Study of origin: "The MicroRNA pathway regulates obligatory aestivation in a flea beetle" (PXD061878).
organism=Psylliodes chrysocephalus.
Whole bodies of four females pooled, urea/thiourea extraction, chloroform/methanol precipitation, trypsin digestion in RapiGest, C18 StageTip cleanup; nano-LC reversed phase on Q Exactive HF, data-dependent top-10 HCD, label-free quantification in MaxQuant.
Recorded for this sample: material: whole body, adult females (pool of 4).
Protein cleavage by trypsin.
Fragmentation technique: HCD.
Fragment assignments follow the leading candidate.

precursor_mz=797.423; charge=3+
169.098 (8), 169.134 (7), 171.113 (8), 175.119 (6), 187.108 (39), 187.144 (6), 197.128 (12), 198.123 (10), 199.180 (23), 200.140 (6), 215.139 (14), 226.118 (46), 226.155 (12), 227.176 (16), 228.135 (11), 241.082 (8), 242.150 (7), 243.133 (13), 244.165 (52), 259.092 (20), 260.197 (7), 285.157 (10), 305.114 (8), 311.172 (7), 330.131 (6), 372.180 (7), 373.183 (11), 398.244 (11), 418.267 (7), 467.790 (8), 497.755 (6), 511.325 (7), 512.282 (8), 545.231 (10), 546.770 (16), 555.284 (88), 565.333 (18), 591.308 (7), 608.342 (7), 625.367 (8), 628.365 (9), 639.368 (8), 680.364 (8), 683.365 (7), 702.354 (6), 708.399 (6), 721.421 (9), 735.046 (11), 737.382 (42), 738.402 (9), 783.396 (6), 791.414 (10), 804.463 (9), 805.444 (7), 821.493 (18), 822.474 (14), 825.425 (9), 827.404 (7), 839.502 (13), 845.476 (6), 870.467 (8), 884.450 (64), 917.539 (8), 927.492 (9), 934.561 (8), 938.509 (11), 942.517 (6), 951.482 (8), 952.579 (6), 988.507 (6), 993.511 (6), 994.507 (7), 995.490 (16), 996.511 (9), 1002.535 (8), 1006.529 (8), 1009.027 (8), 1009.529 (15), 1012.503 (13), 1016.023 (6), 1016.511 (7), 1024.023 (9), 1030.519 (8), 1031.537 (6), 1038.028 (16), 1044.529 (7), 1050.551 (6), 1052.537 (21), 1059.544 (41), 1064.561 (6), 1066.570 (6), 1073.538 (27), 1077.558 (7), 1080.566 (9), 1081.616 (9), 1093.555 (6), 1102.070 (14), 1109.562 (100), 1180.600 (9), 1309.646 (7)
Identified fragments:
  260.197 y2 +LK
  418.267 y4 +SA
  565.333 y5 +F
  680.364 y6 +D
  737.382 y7 +G
  884.450 y8 +F
  1012.503 y9 +Q
  1109.562 y10 +P
  555.284 y10++
  1180.600 y11 +A
  1309.646 y12 +E
  227.176 b2 +LL
  398.244 b4 +NG
  511.325 b5 +L
  625.367 b6 +N
  839.502 b8 +LT
  952.579 b9 +I
  1081.616 b10 +E
  994.507 y9-H2O
  995.490 y9-NH3
  497.755 y9-H2O++
  546.770 y10-NH3++
  988.507 y18-NH3++
  1016.511 y19-H2O++
  1073.538 y20-H2O++
  608.342 b6-NH3
  721.421 b7-NH3
  821.493 b8-H2O
  822.474 b8-NH3
  934.561 b9-H2O
  199.180 a2
  791.414 p-H2O+++
  169.098 int AP
  171.113 int GL
  187.144 int LT-CO
  197.128 int LT-H2O
  198.123 int PQ-CO
  200.140 int LN-CO
  215.139 int LT
  226.118 int PQ
  228.135 int LN
  241.082 int EE-H2O
  243.133 int IE
  259.092 int EE
  285.157 int LNG
  330.131 int EEA
  372.180 int IEE
Peptide: LLNGLNLTIEEAPQFGDFSALK
How sure: very strong, 99%
Modified residues: none; Molecular formula: C109H172N26O34; Monoisotopic mass: 2389.2529 Da; Bonds covered: 16 of 21; From protein: Alpha-methylacyl-CoA racemase (PSYICH_LOCUS3032, A0A9P0GA09); Position in protein: 245-266; Precursor neutral mass: 2389.247 Da; Residues whose order the peaks leave open: N3-G4, L7-T8, S19-A20, L21-K22